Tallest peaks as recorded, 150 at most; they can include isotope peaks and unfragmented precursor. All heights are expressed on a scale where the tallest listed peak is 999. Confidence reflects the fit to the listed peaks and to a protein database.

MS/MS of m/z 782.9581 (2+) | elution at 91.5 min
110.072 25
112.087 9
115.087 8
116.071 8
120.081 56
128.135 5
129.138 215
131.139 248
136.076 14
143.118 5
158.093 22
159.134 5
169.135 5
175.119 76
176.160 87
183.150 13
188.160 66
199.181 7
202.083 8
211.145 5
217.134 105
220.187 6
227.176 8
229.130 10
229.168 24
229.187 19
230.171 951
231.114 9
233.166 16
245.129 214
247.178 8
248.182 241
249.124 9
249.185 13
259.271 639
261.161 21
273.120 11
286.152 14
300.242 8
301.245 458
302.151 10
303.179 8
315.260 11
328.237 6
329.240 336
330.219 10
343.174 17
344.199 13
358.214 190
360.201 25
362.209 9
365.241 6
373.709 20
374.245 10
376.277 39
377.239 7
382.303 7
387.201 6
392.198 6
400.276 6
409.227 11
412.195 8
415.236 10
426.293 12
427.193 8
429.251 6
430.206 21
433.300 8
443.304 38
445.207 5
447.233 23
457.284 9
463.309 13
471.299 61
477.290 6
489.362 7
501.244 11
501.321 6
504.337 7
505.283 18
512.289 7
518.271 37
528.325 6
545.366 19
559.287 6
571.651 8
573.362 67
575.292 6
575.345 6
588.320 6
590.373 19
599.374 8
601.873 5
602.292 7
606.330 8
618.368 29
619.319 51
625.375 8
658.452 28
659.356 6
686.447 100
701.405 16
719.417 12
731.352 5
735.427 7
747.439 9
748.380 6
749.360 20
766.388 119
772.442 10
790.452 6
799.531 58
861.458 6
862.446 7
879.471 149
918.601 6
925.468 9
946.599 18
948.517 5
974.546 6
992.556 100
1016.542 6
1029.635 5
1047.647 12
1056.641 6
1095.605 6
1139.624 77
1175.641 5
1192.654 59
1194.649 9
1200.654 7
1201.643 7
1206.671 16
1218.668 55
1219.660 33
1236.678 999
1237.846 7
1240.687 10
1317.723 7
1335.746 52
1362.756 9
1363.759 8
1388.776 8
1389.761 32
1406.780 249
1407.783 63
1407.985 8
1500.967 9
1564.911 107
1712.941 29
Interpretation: [TMT6plex]-VPFIIFTASGGAR - 99%
Theoretical neutral mass: 1563.8976 Da
Error: +2.6 ppm
Intensity explained: 70%
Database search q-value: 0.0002
Protein: Acetyl-coenzyme A carboxylase carboxyl transferase subunit beta (accD, C0SP93)
Measured neutral mass: 1563.902 Da
Order not fixed by the main ion series: G11-A12
Explained peaks: 112.087 Imm-R-17; 120.081 Imm-F; 128.135 reporter ion; 129.138 reporter ion; 131.139 reporter ion; 158.093 y1-17; 175.119 y1; 199.181 internal II-28; 202.083 internal SGG; 217.134 internal PF-28; 227.176 internal II; 229.130 y2-17; 230.171 whole tag; 231.114 internal FT-18; 233.166 internal FI-28; 245.129 internal PF; 249.124 internal FT; 261.161 internal FI; 273.120 internal ASGG; 286.152 y3-17; 301.245 a1; 303.179 y3; 329.240 b1; 343.174 y4-17; 344.199 internal IFT-18; 358.214 internal PFI; 360.201 y4; 362.209 internal IFT; 374.245 internal FII; 426.293 b2; 430.206 y5-17; 447.233 y5; 471.299 internal PFII; 501.244 y6-17; 518.271 y6; 545.366 a3; 573.362 b3; 602.292 y7-17; 618.368 internal PFIIF; 619.319 y7; 658.452 a4; 686.447 b4; 719.417 internal PFIIFT; 748.380 y8-18; 749.360 y8-17; 766.388 y8; 799.531 b5; 861.458 y9-18; 862.446 y9-17; 879.471 y9; 918.601 a6; 946.599 b6; 974.546 y10-18; 992.556 y10; 1029.635 b7-18; 1047.647 b7; 1139.624 y11; 1218.668 y12-18; 1236.678 y12; 1564.911 parent

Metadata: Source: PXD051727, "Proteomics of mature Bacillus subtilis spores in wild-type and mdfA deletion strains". Species sampled: Bacillus subtilis PY79. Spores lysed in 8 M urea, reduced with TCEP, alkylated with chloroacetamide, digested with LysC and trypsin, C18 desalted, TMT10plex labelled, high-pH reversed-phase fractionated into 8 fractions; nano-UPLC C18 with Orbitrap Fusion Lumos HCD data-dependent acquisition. Digestion: trypsin.